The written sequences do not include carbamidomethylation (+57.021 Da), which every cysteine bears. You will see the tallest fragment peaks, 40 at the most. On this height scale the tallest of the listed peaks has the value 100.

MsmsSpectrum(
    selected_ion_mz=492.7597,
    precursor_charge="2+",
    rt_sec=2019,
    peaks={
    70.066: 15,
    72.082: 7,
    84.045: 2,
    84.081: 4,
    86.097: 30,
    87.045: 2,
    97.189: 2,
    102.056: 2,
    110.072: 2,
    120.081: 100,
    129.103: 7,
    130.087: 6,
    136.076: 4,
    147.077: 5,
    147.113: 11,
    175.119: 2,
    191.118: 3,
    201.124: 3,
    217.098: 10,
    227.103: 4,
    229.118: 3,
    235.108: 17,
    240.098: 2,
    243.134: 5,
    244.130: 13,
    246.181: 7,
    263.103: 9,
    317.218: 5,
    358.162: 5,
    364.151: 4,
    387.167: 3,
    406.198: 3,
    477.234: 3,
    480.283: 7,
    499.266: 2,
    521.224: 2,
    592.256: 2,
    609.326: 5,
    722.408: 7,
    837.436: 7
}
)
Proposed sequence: FDLEYAVK
Confidence: 99%
Modifications: none
Monoisotopic mass: 983.4964 Da
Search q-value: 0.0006
Neutral mass: 983.505 Da
Order not fixed by the main ion series: none
Annotation:
147.113: y1
246.181: y2
317.218: y3
480.283: y4
609.326: y5
722.408: y6
837.436: y7
263.103: b2
129.103: y1-H2O
130.087: y1-NH3
235.108: a2
201.124: internal DL-CO
229.118: internal DL
243.134: internal LE
358.162: internal DLE
364.151: internal EYA
406.198: internal LEY
477.234: internal LEYA
521.224: internal DLEY
72.082: imm V
84.045: imm E-H2O
84.081: imm K-NH3
86.097: imm L/I
102.056: imm E
120.081: imm F
136.076: imm Y

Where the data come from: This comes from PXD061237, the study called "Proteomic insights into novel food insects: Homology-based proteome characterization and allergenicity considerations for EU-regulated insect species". Sample details: material: dried whole insect powder. The proteins had been digested by trypsin. Instrument: Q Exactive HF.